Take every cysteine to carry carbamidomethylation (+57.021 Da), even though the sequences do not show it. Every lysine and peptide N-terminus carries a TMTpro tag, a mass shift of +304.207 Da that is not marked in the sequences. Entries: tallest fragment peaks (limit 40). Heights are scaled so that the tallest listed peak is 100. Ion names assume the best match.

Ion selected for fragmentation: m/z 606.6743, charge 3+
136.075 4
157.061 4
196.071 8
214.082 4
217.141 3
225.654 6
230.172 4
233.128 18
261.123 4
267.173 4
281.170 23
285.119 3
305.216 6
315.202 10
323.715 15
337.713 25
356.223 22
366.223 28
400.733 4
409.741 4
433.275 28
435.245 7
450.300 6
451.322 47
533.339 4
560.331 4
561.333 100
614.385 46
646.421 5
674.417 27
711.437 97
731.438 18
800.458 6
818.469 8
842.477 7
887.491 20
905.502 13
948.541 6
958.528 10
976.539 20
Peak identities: y1 +K = 451.322, y2 +Y = 614.385, y3 +P = 711.437, y3²⁺ = 356.223, y4 +M = 842.477, b1 +Q = 433.275, b2 +Q = 561.333, b3 +I = 674.417, b4 +G = 731.438, b5 +S = 818.469, b6 +S = 905.502, b7 +A = 976.539, b5-H2O = 800.458, b6-H2O = 887.491, b7-H2O = 958.528, a2 = 533.339, a3 = 646.421, a7 = 948.541, int(PY-CO) = 233.128, int(PY) = 261.123, immonium Y = 136.075, whole tag = 305.216
ID: QQIGSSAMPYK
How sure: 99%
Calculated monoisotopic mass: 1817.0003 Da | Error: +0.5 ppm | Matched intensity: 76% | Cleavages seen: 10 of 10 | From protein: Adenylosuccinate lyase (ADSL, P30566) | Order taken from the database: none

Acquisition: Origin (species): Homo sapiens. Conditions of this sample: material: cells. The proteins were cleaved with trypsin. The fragmentation method was HCD.